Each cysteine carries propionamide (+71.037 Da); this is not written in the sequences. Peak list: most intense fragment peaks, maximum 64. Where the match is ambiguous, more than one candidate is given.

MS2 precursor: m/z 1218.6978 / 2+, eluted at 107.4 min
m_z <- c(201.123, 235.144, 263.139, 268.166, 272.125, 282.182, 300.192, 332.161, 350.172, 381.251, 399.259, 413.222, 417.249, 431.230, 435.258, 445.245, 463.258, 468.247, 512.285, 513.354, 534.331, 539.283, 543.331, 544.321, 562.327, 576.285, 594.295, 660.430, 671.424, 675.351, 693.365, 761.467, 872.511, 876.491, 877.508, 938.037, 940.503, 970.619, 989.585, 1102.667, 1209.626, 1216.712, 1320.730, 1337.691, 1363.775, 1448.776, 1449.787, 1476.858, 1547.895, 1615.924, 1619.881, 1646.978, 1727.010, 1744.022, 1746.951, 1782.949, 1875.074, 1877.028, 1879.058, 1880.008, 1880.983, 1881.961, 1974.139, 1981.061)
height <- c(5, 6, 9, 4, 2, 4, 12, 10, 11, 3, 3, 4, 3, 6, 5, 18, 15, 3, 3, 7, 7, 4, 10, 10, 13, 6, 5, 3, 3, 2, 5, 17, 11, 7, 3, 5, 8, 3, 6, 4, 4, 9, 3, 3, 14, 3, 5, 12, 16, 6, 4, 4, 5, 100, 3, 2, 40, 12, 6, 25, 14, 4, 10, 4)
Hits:
* YVSLVMPVALFNLIDTFPLRK	secure
Modifications: none
Calculated mass: 2435.3651 Da
Precursor error: +6.6 ppm
Backbone bonds with an ion: 16 of 20
From protein: Sushi repeat-containing protein SRPX (SRPX, P78539)
Position in protein: 429-449
Taxon: Homo sapiens
Observed mass: 2435.381 Da
Fragment matches: {"1744.022": "y15", "1875.074": "y16", "445.245": "b4-H2O", "761.467": "y6", "1547.895": "y13", "463.258": "b4", "1363.775": "y11", "562.327": "b5", "1476.858": "y12", "300.192": "VSL internal", "350.172": "b3", "872.511": "y15 2+", "332.161": "b3-H2O", "544.321": "b5-H2O", "1974.139": "y17", "263.139": "b2", "1216.712": "y10", "876.491": "y7", "513.354": "y4", "534.331": "a5", "235.144": "a2", "989.585": "y8", "938.037": "y16 2+", "201.123": "SL internal", "1727.010": "y15-NH3", "693.365": "b6", "1646.978": "y14", "282.182": "VSL-H2O internal", "268.166": "PVA internal", "1102.667": "y9", "399.259": "VSLV internal", "660.430": "y5", "381.251": "PVAL internal", "675.351": "b6-H2O"}

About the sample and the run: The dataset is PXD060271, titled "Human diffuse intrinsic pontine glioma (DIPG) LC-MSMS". The sample originates from Homo sapiens. Proteins were digested with trypsin. MS/MS on Q Exactive HF, fragmentation by HCD.